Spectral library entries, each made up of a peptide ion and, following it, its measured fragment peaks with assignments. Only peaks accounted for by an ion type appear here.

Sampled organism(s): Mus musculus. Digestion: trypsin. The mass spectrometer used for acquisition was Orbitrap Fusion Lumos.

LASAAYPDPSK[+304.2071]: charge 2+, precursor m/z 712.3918
136.076 290 imm Y
157.133 79 a2
159.076 117 internal AS
167.081 30 internal PS-H2O
185.092 130 internal PS
185.128 142 b2
207.113 74 internal AY-CO
212.103 226 internal ASA-H2O
213.087 116 internal PD
230.113 216 internal ASA
233.128 28 internal YP-CO
235.107 63 internal AY
254.150 143 b3-H2O
261.123 53 internal YP
272.158 129 b3
301.151 159 internal ASAA
305.214 160 tag ion
315.203 34 a4
325.187 100 b4-H2O
343.198 73 b4
393.176 37 internal SAAY
396.224 55 b5-H2O
414.233 50 b5
451.320 406 y1
538.352 204 y2
617.394 49 y3-H2O
635.404 999 y3
750.431 107 y4
847.484 242 y5
ID confidence: 99%

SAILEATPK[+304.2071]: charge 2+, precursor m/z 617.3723
159.076 111 b2
173.092 30 internal AT
183.076 18 internal EA-H2O
185.128 18 internal AI
199.180 65 internal IL-CO
201.087 29 internal EA
215.139 77 internal LE-CO
227.175 70 internal IL
243.134 173 internal LE
254.150 49 b3-H2O
272.160 330 b3
305.214 144 tag ion
314.171 76 internal LEA
367.234 20 b4-H2O
385.244 38 b4
451.320 316 y1
548.372 999 y2
631.409 30 y3-H2O
649.420 124 y3
702.447 40 y4-H2O
720.457 102 y4
831.490 29 y5-H2O
849.499 43 y5
ID confidence: 99%

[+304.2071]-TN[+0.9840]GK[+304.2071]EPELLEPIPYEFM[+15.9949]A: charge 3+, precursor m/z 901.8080
120.081 333 imm F
136.075 303 imm Y
173.092 248 y2-CH4SO
183.149 155 internal PI-CO
211.144 79 internal PI
227.102 123 internal EP
233.128 552 internal PY-CO
237.090 215 y2
261.123 628 internal PY
293.113 92 internal YE
295.111 130 internal FM[+15.9949]
305.214 326 tag ion
320.161 112 y3-CH4SO
384.159 102 y3
390.166 633 internal PYE
406.262 182 b1
521.289 558 b2
537.234 184 internal PYEF
709.319 117 y6-CH4SO
773.317 124 y6
1010.614 95 b4
1139.656 476 b5
1365.751 941 b7
1450.838 188 a8
1478.834 999 b8
1563.920 105 a9
1591.919 493 b9
1692.966 103 a10
1720.961 947 b10
1818.012 315 b11
1931.098 123 b12
ID confidence: 99%

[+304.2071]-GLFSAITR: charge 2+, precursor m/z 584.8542
112.087 90 imm R-NH3
120.081 332 imm F
158.092 265 y1-NH3
175.119 999 y1
259.140 185 y2-NH3
276.166 109 y2
305.214 333 tag ion
362.236 92 b1
460.287 87 y4
475.320 276 b2
547.320 85 y5
622.388 175 b3
691.409 205 b4-H2O
694.388 112 y6
709.421 359 b4
752.462 102 a5
762.446 97 b5-H2O
780.457 543 b5
893.540 146 b6
ID confidence: 99%